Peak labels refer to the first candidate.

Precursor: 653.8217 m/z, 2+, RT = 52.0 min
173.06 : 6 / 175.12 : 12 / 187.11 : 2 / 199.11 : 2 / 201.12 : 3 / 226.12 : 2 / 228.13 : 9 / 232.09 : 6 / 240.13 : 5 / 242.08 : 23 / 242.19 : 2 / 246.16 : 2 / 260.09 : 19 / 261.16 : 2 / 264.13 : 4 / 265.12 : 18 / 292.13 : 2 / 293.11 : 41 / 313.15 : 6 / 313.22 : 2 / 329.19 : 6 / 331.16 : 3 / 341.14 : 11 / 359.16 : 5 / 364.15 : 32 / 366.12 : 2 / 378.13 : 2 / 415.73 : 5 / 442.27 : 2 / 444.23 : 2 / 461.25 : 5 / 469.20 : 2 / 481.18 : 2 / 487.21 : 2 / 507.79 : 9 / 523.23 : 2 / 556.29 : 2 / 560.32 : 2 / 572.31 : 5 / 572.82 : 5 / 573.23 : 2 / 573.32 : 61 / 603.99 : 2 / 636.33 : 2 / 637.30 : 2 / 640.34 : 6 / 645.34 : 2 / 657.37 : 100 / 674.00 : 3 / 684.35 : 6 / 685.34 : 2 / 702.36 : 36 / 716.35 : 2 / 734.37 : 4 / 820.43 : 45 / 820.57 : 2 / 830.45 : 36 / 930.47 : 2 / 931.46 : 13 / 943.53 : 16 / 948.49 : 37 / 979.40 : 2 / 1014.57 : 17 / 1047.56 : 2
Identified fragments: b(2) (173.06), y(1) (175.12), SV internal (187.11), VQ internal (228.13), a(3) (232.09), b(3)-H2O (242.08), y(2) (246.16), b(3) (260.09), QY-CO internal (264.13), QY internal (292.13), y(6)^2 (329.19), a(4) (331.16), b(4)-H2O (341.14), b(4) (359.16), y(4) (461.25), b(5)-H2O (469.20), b(5) (487.21), y(5) (560.32), y(6)-NH3 (640.34), y(6) (657.37), y(7) (820.43), y(8)-H2O (930.47), y(8)-NH3 (931.46), y(8) (948.49), y(9) (1047.56)
Peptide matches: {"DGSVQYPVSQAR": 0.99}
Formula: C55H87N17O20
Theoretical neutral mass: 1305.6313 Da
Error: -1.9 ppm
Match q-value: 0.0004
Source protein: Hyaluronan and proteoglycan link protein 4 (Hapln4, A0ABK0LGA2)
Position in protein: 326-337
Further peaks fit a co-eluting peptide: YEALKEPMVAR, charge 2, m/z 653.84; its peaks: b(2) (293.11), b(3) (364.15), y(5) (573.32), y(6) (702.36), b(6) (734.37), y(7) (830.45), y(8) (943.53), y(9) (1014.57)

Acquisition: Species: Rattus norvegicus. Digestion enzyme: trypsin. The fragmentation method was HCD, and the measurements were made on Q Exactive.